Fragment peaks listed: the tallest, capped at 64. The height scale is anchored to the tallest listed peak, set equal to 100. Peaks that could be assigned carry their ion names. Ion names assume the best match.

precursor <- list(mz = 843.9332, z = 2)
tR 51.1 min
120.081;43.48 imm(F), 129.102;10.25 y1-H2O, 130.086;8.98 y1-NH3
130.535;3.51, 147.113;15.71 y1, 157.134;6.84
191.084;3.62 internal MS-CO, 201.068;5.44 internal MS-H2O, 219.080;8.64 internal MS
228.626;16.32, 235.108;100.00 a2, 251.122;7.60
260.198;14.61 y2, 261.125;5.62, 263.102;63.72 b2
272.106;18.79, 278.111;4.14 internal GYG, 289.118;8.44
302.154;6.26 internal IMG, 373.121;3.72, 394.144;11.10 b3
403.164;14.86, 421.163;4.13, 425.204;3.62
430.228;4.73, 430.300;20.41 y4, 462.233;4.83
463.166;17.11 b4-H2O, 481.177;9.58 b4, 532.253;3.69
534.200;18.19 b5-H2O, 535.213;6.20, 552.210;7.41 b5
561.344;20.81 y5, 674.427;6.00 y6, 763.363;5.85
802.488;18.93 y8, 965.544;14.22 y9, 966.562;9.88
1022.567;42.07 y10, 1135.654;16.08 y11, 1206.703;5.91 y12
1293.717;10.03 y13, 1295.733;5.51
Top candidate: DFMSAIGYGAIMGLLK
Estimated probability: 99%
PTMs: none | Molecular formula: C77H123N17O21S2 | Calculated monoisotopic mass: 1685.8521 Da | Bond coverage: 12 of 15 | Neutral mass: 1685.852 Da | Residues the ladder does not order: D1-F2, G9-A10, G13-L14

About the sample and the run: enzyme=trypsin. Setup: Q Exactive HF, HCD.